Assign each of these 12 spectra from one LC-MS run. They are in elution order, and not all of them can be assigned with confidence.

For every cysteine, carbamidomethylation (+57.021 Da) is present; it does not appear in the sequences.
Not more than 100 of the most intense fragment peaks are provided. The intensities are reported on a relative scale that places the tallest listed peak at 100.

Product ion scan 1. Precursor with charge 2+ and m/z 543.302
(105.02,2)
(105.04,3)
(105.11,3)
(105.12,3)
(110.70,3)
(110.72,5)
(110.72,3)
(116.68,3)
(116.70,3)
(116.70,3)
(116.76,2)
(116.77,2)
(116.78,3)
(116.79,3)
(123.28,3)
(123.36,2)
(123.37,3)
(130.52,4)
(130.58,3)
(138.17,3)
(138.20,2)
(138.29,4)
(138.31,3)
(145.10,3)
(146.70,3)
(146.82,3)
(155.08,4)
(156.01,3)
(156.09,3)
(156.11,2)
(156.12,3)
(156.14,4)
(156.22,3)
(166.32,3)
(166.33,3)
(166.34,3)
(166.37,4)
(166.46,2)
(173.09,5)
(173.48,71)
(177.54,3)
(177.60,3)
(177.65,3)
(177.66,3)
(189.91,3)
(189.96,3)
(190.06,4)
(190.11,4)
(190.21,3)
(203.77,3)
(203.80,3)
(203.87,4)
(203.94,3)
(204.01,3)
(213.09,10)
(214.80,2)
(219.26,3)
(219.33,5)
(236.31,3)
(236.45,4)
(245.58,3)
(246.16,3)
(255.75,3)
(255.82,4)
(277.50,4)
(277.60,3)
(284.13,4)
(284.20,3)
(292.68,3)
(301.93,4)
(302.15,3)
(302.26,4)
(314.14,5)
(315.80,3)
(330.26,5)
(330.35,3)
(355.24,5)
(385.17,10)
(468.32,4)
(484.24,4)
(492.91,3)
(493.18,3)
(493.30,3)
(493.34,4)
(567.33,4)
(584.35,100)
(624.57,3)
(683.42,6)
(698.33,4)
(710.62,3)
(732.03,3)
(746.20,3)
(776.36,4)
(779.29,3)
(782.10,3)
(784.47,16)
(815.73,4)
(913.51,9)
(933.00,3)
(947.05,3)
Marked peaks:
145.10 a2
155.08 b2-18
173.09 b2
246.16 y2
284.13 b3-18
292.68 y6(2+)
385.17 b4-18
484.24 b5-18
567.33 y6-17
584.35 y6
683.42 y7
784.47 y8
913.51 y9
Candidate peptides:
* ATETVPLGAAR [confident, 99%]

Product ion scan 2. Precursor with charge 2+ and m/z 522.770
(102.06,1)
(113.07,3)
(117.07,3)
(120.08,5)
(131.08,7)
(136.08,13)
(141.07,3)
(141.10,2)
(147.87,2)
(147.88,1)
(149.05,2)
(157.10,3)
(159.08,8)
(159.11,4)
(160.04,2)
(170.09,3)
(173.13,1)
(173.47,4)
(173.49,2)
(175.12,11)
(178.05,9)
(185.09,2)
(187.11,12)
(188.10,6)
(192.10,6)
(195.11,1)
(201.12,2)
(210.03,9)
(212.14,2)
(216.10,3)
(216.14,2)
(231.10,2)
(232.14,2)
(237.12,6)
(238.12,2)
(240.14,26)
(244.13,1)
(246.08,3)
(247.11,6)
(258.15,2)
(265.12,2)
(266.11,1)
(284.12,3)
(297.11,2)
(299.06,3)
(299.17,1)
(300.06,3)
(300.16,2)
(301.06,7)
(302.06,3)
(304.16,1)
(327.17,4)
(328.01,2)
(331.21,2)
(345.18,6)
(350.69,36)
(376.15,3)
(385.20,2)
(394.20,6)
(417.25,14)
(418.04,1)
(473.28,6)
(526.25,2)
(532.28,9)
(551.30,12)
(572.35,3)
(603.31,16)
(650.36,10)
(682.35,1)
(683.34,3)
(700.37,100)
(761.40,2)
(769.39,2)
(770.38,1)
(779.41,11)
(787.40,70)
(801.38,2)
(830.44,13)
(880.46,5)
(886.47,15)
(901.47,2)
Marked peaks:
102.06 immonium E
131.08 a2
141.07 b2-18
157.10 internal-SP-28
159.08 b2
159.11 internal-VS-28
173.13 internal-TV-28
175.12 y1
185.09 internal-SP
187.11 internal-VS
201.12 internal-TV
240.14 b3-18
258.15 b3
284.12 internal-PAD
300.16 internal-ADL
304.16 y2
327.17 b4-18
345.18 b4
350.69 y6(2+)
385.20 y7-18(2+)
394.20 y7(2+)
417.25 y3
526.25 internal-PADLE
532.28 y4
603.31 y5
682.35 y6-18
683.34 y6-17
700.37 y6
769.39 y7-18
770.38 y7-17
787.40 y7
886.47 y8
Candidate peptides:
* GTVSPADLER [confident, 99%]

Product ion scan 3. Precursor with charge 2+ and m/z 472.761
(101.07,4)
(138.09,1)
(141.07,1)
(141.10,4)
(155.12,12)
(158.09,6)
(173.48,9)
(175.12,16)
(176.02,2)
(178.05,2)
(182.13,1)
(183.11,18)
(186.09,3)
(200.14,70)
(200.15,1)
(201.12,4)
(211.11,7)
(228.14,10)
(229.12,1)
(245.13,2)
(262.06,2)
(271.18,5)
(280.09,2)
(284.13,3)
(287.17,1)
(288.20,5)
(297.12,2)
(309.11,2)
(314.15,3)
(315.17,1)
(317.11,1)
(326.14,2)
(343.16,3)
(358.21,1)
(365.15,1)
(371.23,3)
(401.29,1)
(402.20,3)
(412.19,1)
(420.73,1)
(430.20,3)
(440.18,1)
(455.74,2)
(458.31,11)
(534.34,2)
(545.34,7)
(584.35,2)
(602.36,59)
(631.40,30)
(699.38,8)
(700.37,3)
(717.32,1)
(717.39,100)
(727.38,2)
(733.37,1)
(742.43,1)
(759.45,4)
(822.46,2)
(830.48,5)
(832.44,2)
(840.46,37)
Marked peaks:
158.09 y1-17
175.12 y1
200.14 a2
201.12 internal-LD-28
211.11 b2-17
228.14 b2
229.12 internal-LD
271.18 y2-17
288.20 y2
315.17 a3
317.11 internal-DGSG
326.14 b3-17
343.16 b3
401.29 y3
458.31 y4
545.34 y5
584.35 y6-18
602.36 y6
699.38 y7-18
700.37 y7-17
717.39 y7
830.48 y8
Candidate peptides:
* NLDGSGIIR [confident, 99%]

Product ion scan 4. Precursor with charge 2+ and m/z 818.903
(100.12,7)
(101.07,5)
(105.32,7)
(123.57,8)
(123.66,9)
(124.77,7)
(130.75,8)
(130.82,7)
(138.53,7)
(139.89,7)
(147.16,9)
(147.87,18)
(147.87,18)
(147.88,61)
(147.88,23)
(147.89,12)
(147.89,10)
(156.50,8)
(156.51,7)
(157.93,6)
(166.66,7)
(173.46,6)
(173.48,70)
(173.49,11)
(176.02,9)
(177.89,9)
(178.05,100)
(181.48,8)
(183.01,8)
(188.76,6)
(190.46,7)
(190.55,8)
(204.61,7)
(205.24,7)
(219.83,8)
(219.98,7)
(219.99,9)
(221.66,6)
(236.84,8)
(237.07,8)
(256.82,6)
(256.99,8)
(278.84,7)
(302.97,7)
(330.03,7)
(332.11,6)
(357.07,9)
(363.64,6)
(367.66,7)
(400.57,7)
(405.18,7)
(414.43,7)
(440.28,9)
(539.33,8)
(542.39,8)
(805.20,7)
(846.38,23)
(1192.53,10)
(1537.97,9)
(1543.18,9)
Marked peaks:
846.38 y8
1192.53 y12
Candidate peptides:
* IIFATSASPACDNAAK [possible, 60%]

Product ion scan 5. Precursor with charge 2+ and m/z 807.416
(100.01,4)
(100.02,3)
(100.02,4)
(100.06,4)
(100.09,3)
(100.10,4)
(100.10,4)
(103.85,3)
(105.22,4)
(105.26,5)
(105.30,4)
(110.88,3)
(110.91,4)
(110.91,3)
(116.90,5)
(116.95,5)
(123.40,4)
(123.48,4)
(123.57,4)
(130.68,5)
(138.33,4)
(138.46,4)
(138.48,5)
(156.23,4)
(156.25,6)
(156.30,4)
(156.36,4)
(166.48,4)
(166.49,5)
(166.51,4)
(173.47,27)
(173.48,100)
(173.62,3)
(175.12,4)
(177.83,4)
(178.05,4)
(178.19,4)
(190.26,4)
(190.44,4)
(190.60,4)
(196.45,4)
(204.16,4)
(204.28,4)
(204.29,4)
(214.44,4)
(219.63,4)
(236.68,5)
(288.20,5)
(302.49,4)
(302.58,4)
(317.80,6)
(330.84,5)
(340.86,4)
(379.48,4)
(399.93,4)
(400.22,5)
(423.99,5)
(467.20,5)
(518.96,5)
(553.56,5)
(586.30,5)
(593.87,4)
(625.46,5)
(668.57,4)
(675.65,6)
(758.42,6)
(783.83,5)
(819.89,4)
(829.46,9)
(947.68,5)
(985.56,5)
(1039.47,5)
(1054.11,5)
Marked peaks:
175.12 y1
288.20 y2
758.42 y7
829.46 y8
Candidate peptides:
* EATGAAQGVAAGNLDIR [probable, 90%]

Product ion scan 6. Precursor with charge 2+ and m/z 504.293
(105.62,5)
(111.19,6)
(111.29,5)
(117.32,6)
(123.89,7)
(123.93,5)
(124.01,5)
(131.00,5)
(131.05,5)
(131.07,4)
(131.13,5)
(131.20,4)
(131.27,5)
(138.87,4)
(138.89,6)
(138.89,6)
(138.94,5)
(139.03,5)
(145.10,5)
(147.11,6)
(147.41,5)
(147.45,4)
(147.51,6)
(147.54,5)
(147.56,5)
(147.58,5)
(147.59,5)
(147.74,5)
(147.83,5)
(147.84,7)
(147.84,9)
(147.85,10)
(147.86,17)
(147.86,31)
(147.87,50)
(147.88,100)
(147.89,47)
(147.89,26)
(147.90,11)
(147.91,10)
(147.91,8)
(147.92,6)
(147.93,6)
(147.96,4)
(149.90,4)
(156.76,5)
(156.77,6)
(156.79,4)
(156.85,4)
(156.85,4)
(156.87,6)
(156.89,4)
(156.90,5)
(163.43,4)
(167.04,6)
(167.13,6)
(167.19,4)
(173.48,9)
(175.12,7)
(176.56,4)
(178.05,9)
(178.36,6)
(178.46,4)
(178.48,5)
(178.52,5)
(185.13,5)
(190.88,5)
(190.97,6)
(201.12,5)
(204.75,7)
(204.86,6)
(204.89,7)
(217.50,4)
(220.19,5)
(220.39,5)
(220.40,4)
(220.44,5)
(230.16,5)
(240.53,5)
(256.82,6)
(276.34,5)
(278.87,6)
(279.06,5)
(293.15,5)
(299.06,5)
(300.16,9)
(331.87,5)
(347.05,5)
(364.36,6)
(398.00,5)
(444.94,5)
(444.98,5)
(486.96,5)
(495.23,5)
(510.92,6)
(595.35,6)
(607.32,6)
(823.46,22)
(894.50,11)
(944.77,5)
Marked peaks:
147.11 y1
185.13 b2
300.16 b3
595.35 y5
823.46 y7
894.50 y8
Candidate peptides:
* LADIAYTLK [probable, 90%]

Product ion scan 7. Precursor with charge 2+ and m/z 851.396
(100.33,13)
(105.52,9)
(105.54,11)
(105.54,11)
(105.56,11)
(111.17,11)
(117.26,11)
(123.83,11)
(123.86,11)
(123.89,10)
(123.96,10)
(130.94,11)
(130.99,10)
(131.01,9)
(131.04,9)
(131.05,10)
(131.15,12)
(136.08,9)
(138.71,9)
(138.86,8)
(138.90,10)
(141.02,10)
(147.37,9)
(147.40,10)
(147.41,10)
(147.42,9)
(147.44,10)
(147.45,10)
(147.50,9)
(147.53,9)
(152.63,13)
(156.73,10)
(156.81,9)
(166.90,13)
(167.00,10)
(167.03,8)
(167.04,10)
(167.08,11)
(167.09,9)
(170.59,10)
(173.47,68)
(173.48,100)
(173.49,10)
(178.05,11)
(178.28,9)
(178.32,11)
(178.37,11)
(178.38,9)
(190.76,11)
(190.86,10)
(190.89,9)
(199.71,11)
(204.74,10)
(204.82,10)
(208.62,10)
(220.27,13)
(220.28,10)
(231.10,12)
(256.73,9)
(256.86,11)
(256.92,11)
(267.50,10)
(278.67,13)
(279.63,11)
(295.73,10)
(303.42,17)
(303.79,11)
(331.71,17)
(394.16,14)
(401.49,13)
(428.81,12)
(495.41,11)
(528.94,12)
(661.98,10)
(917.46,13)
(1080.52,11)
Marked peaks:
136.08 immonium Y
231.10 b2
394.16 b3
917.46 y9
1080.52 y10
Candidate peptides:
* TEYLDYLDGDEAGIK [probable, 90%]

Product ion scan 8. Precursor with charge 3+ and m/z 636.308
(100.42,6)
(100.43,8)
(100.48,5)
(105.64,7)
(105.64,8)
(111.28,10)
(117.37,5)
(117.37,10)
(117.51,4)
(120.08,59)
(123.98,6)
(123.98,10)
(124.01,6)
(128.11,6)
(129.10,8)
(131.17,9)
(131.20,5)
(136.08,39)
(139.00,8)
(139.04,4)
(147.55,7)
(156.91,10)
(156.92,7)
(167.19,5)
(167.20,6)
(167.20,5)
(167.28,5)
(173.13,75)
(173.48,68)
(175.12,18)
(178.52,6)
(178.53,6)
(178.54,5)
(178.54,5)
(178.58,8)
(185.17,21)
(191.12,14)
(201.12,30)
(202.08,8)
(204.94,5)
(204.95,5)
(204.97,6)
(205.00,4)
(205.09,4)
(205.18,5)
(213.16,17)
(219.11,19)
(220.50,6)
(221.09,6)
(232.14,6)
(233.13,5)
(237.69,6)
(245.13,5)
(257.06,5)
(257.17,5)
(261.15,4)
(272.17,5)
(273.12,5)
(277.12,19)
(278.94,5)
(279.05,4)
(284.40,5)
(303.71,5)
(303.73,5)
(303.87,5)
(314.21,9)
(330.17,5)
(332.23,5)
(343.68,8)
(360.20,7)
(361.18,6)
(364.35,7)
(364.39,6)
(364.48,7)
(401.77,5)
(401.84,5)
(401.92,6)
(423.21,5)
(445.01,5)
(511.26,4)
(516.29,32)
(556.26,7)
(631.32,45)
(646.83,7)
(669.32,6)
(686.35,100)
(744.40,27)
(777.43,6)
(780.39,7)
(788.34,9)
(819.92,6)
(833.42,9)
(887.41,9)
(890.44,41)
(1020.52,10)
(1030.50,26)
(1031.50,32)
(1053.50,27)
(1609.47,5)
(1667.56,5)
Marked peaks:
120.08 immonium F
175.12 y1
360.20 y3
516.29 y5
631.32 y6
744.40 y7
788.34 b8
887.41 b9
1020.52 y9
Candidate peptides:
* TSGEQEGVVFELDGVANR [probable, 90%]

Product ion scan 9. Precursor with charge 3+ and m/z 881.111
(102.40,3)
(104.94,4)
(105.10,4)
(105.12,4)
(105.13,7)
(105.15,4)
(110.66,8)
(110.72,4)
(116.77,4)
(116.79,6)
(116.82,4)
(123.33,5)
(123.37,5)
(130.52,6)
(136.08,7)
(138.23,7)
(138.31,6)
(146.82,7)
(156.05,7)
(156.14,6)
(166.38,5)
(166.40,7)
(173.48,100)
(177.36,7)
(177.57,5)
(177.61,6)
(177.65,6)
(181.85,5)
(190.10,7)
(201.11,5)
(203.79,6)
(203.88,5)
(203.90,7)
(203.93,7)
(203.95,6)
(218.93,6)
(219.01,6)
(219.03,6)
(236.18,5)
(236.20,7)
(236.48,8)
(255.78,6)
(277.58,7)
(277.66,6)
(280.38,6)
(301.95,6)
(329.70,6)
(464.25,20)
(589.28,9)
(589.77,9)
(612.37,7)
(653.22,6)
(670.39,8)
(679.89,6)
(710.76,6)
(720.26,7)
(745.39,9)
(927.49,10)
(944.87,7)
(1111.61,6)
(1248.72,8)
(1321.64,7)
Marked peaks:
464.25 b8(2+)
670.39 b6
745.39 y7
927.49 b8
1111.61 b10
Candidate peptides:
* RTAELVQEIAAASNEQNAGAEQVNK [possible, 60%]

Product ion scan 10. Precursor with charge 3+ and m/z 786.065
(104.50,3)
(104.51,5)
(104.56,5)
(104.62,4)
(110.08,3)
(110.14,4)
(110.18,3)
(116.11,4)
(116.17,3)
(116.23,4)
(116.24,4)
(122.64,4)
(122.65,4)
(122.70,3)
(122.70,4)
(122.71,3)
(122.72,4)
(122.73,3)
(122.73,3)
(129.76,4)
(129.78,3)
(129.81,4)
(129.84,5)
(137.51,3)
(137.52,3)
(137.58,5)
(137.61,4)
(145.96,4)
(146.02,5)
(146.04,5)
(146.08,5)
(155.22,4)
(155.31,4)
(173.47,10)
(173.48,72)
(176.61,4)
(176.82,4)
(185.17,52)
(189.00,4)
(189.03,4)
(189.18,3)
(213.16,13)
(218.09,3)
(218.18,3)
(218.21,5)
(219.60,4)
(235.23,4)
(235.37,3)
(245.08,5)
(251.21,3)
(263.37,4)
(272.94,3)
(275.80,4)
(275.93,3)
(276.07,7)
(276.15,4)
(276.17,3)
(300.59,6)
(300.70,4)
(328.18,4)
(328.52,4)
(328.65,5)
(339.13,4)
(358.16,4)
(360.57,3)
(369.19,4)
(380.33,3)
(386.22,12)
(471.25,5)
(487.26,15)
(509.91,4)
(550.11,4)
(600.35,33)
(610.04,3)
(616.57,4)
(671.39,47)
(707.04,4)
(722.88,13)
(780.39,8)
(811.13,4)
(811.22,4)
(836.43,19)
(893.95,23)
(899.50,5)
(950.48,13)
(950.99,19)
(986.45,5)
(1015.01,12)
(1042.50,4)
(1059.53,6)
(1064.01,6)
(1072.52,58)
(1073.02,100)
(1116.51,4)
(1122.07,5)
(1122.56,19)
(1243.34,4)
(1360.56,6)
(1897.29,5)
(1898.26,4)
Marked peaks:
185.17 a2
213.16 b2
328.18 b3
358.16 internal-DEL
369.19 y3-17
386.22 y3
471.25 internal-ELDL
487.26 y4
600.35 y5
671.39 y6
780.39 parent-17(3+)
836.43 y14(2+)
893.95 y15(2+)
899.50 y8
950.48 y16(2+)
950.99 y16(2+) 13C
1015.01 y17(2+)
1042.50 y9-17
1059.53 y9
1064.01 y18-17(2+)
1072.52 y18(2+)
1073.02 y18(2+) 13C
1122.07 y19(2+)
Candidate peptides:
* LVDELDLDREVCDIAITPNR [confident, 99%]

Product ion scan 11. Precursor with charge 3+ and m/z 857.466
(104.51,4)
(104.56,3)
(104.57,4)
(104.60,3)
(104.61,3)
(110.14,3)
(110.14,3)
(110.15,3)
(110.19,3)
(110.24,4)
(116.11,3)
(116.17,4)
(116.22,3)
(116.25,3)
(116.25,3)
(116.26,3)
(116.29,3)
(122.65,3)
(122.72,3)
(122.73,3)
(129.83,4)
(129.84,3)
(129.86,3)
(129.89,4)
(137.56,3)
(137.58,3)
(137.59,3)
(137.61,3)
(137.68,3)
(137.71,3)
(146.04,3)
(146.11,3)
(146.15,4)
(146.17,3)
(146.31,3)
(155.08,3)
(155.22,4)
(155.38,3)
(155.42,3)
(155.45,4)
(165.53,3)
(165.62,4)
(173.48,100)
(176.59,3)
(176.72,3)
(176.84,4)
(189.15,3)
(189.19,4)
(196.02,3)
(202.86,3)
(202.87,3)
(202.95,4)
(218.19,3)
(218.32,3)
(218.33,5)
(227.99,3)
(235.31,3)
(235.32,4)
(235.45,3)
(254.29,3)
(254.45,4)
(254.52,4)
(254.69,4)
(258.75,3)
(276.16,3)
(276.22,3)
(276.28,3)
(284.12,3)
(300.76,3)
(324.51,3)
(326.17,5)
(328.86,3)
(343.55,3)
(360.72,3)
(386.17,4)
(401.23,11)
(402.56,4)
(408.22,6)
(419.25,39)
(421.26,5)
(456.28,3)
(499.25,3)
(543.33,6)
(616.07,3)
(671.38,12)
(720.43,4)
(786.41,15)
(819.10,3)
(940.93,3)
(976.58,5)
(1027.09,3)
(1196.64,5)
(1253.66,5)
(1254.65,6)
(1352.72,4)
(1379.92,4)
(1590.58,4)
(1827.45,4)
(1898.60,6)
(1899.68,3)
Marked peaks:
386.17 b5
499.25 b6
543.33 y5
671.38 y7
786.41 y8
1196.64 y12
1253.66 y13
1254.65 y13 13C
1352.72 y14
Candidate peptides:
* AAGGEIPVPLDVVVGPELADGAPATVR [probable, 90%]

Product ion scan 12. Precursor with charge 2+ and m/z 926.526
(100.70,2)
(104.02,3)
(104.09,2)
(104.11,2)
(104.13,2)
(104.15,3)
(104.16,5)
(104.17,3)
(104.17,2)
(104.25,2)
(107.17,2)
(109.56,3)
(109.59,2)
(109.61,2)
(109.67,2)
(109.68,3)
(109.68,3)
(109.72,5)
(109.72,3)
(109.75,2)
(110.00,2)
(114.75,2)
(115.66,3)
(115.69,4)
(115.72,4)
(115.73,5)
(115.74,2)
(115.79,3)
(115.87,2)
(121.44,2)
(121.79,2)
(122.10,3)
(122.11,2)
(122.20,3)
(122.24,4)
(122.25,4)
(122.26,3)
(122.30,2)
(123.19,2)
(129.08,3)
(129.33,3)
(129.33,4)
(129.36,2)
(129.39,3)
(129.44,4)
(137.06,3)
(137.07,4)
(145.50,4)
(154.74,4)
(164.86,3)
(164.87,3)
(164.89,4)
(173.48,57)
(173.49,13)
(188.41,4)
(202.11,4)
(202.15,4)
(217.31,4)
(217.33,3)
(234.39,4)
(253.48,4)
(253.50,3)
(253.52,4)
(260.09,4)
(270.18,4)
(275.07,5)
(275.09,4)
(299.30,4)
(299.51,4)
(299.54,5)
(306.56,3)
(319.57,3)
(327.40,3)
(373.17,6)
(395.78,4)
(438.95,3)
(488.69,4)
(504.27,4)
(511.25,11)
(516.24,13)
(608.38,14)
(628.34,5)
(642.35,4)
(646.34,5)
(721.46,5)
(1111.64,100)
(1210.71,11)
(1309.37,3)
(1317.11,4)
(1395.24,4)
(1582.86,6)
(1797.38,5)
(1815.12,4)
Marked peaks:
260.09 internal-SGD
270.18 b3
373.17 y3-18
504.27 y4
511.25 b6-18
628.34 y6-18
642.35 b7
646.34 y6
1111.64 y11
1210.71 y12
1582.86 y16
Candidate peptides:
* GVLSGDLVPVVVAAALEDK [probable, 90%]

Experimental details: Organism of origin: Nitratidesulfovibrio vulgaris str. Hildenborough. The sample: strain: Hildenborough DSM 644; material: whole cell pellet; treatment: no sulfamethoxazole; dose: 0 µM; medium: hydrogen, acetate, sulfate; time: day 31, late stationary phase; extract: tryptic digest of crude extract. Proteolysis: trypsin. The instrument was Orbitrap Fusion, and the fragmentation method was HCD.